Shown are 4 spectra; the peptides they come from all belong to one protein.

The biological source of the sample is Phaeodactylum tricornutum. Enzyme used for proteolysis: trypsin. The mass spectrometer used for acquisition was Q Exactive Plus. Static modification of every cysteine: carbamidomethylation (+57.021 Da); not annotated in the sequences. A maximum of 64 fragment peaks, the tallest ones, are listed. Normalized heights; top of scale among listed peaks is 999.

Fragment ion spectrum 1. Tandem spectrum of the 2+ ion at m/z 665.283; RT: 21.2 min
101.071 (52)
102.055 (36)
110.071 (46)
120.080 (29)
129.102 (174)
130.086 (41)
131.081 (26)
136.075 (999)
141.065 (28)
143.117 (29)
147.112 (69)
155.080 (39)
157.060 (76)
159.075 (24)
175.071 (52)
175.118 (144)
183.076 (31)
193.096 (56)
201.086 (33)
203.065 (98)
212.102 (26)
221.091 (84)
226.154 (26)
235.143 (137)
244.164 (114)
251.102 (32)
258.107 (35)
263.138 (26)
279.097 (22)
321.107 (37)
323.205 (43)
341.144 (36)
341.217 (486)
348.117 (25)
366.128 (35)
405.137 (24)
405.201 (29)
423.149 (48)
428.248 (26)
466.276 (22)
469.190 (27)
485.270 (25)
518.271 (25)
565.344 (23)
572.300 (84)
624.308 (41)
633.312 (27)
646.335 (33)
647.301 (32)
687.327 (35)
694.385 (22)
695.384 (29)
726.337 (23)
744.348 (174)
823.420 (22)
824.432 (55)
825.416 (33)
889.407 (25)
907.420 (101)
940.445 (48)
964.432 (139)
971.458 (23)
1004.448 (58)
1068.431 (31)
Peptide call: SDYGYGDSGSPPK (99%)
Peak annotations:
imm. Y	136.075
y3	341.217
y1-H2O	129.102
y8	744.348
y10	964.432
y2	244.164
b2	203.065
internal-YG	221.091
y6	572.300
y1	147.112
internal-YG-CO	193.096
a2	175.071
b4	423.149
y3-H2O	323.205
y1-NH3	130.086
b3	366.128
y7	687.327
internal-DY-CO	251.102
y2-H2O	226.154
y4	428.248
y5	485.270
b3-H2O	348.117
y9-H2O	889.407
b4-H2O	405.137
y8-H2O	726.337
internal-DY	279.097

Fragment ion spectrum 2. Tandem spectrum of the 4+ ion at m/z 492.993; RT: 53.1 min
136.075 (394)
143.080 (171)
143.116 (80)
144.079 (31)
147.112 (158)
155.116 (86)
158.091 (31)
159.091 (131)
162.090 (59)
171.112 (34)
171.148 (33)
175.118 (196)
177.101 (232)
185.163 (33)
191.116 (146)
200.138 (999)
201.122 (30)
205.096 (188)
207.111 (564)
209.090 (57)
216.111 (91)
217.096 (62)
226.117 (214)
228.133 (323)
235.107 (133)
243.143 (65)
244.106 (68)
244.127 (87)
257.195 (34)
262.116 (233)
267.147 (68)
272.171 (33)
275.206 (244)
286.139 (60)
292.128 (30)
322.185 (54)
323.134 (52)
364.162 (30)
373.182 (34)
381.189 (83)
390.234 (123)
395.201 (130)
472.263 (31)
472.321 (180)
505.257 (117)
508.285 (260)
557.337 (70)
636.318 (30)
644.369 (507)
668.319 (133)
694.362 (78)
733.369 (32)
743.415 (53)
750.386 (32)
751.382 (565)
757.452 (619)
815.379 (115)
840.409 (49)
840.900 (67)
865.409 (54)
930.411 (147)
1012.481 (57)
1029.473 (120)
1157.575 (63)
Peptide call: AAFGGFFNKVDFYDDKK (99%)
Peak annotations:
imm. Y	136.075
y2	275.206
internal-FGG	262.116
b2	143.080
y1	147.112
y7	930.411
y5	668.319
y3	390.234
y8	1029.473
y4	505.257
y6	815.379
y4-H2O 2+	244.127
y9	1157.575
y14 2+	840.409
y2-H2O	257.195
y10 2+	636.318

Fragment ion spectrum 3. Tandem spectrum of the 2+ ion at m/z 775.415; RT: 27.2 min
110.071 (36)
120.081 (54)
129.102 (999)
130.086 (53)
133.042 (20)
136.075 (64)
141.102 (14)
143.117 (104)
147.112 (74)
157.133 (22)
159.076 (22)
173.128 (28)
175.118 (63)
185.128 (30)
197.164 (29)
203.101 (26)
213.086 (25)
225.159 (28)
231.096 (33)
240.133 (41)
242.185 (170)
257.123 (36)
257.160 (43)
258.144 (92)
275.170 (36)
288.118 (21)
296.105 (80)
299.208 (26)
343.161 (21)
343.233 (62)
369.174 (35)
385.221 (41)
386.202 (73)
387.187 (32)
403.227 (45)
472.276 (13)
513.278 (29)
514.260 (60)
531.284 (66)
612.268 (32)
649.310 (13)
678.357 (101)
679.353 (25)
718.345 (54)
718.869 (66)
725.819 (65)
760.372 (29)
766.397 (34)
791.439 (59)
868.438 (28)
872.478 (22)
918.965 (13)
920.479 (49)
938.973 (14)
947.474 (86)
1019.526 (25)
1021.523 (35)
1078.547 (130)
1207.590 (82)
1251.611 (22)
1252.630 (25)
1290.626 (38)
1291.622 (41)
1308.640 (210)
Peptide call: LKTEGTELFQQQK (99%)
Peak annotations:
y1-H2O	129.102
y11	1308.640
b2	242.185
y9	1078.547
y5	678.357
y2-NH3	258.144
y10	1207.590
y1	147.112
y3-NH3	386.202
y12 2+	718.869
y4	531.284
b3	343.233
y4-NH3	514.260
y6	791.439
imm. F	120.081
y1-NH3	130.086
y7	920.479
y3	403.227
y2-H2O	257.160
y11-NH3	1291.622
y3-H2O	385.221
y11-H2O	1290.626
y2	275.170
internal-QQ	257.123
y8	1021.523
parent-H2O 2+	766.397
internal-TE	231.096
y4-H2O	513.278
b2-NH3	225.159
internal-TE-CO	203.101
internal-TE-H2O	213.086
b9	1019.526
b8	872.478
internal-GT	159.076
internal-TEG	288.118
b4	472.276

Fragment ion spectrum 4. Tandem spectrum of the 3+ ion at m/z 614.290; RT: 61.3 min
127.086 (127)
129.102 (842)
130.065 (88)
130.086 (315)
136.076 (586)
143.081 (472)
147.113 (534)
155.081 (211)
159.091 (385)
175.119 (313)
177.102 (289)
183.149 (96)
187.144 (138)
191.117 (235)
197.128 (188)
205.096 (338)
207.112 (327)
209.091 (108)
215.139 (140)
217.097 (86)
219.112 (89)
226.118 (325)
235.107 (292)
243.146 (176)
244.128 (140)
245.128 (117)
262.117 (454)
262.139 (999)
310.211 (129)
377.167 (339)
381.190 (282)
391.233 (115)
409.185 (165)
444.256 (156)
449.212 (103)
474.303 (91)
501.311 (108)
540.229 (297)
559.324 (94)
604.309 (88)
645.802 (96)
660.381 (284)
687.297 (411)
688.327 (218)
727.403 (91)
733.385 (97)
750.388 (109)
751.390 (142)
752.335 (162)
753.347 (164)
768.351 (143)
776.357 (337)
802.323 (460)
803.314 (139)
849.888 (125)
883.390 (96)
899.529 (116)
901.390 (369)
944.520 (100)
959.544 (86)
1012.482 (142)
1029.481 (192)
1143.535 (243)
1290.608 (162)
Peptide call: AAFGGFFNKVDFYDDK (99%)
Peak annotations:
y2	262.139
y1-H2O	129.102
imm. Y	136.076
y1	147.113
b2	143.081
y6	802.323
internal-FN	262.117
y5	687.297
y7	901.390
y3	377.167
internal-FG	205.096
y13 2+	776.357
y1-NH3	130.086
y4	540.229
internal-FG-CO	177.102
y9	1143.535
internal-AF-CO	191.117
y8	1029.481
internal-NK	243.146
internal-FFN	409.185
y10	1290.608
y2-H2O	244.128
y14 2+	849.888
y10 2+	645.802
internal-AF	219.112

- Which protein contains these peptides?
  peptidylprolyl isomerase (PTTT1_LOCUS36602, A0A8J9X4R7).

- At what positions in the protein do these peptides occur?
  SDYGYGDSGSPPK (98-110), LKTEGTELFQQQK (148-160), AAFGGFFNKVDFYDDK (287-302), AAFGGFFNKVDFYDDKK (287-303).

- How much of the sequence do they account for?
  Coverage = 43/383 residues = 11%.